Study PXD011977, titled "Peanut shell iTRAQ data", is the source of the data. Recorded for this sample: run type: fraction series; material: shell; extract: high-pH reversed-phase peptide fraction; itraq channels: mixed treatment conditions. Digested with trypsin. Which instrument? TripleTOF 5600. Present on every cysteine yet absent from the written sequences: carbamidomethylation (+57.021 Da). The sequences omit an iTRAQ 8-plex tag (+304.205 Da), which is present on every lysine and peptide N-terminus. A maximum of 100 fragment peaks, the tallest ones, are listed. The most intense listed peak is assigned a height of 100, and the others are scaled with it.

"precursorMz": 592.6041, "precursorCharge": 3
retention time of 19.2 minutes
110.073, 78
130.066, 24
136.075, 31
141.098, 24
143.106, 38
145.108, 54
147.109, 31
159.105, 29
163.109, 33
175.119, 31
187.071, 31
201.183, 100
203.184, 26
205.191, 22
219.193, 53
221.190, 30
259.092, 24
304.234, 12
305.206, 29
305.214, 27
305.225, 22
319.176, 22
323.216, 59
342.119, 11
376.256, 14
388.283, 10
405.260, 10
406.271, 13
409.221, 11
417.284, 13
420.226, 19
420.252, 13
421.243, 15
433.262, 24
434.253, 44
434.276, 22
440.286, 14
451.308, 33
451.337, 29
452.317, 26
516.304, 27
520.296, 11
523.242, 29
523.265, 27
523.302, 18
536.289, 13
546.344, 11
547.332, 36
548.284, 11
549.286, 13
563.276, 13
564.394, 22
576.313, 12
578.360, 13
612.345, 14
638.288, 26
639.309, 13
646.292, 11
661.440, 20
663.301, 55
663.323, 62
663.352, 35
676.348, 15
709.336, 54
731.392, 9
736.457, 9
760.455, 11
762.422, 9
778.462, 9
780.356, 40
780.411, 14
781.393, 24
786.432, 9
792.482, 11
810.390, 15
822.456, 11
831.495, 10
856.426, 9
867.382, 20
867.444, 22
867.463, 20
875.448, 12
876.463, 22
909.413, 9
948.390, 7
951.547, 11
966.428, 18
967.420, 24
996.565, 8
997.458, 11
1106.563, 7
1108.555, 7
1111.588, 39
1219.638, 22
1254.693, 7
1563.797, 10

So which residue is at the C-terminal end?
Arginine [R].

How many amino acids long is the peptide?
It has 13 residues.

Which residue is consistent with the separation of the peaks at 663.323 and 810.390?
Gap 147.067: phenylalanine (F), residue mass 147.068.

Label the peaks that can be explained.
y1 = 175.119 | y3 = 409.221 | y4 = 523.265 | y5 = 638.288 | y6 = 709.336 | y7 = 780.356 | y8 = 909.413 | y9 = 966.428 | b1 = 434.253 | b3 = 663.323 | b4 = 810.390 | b3-NH3 = 646.292 | a2 = 520.296 | tag ion = 305.214

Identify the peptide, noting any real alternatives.
ENDFGEAADNFSR
How sure: 99%

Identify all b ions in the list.
b1, b3 and b4.